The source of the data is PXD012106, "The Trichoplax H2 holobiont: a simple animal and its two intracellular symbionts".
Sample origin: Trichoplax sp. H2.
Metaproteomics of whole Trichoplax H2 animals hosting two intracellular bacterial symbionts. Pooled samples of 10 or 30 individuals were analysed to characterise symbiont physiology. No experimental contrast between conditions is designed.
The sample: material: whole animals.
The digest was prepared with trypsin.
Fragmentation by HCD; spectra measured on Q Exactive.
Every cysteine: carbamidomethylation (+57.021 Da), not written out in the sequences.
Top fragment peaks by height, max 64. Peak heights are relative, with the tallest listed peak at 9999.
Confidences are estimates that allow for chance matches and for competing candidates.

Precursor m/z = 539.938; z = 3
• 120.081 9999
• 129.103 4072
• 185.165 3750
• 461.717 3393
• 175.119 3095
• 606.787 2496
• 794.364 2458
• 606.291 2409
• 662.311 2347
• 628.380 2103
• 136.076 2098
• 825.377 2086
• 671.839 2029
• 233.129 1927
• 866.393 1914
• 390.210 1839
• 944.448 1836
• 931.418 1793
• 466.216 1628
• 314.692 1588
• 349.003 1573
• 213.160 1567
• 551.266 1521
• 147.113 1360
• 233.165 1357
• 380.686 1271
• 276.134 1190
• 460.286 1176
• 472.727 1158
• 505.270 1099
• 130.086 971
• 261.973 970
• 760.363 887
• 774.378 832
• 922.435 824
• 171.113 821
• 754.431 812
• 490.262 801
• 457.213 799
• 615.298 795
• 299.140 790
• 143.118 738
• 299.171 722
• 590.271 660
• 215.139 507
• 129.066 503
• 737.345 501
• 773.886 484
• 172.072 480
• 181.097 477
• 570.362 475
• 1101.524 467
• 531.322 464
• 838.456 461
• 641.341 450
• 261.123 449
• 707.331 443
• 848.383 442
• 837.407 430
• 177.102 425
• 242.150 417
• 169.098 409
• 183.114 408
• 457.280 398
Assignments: 175.119 [y1], 390.210 [y3], 707.331 [y6], 794.364 [y7], 931.418 [y8], 466.216 [y8^2+], 1101.524 [y10], 551.266 [y10^2+], 615.298 [y11^2+], 671.839 [y12^2+], 773.886 [y14^2+], 129.066 [b2], 276.134 [b3], 457.213 [y8-18^2+], 606.787 [y11-17^2+], 299.171 [int. LQG], 120.081 [immonium F]
Candidate: AGFLQGIHSTTDSQR
Certainty: very high
Modifications: none
Intensity explained: 36%
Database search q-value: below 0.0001
Protein match: N-acetyl-D-glucosamine kinase (TRIADDRAFT_58741, B3S3J0)
Location: 281-295
Residues the ladder does not order: G6-I7, T10-D12, S13-Q14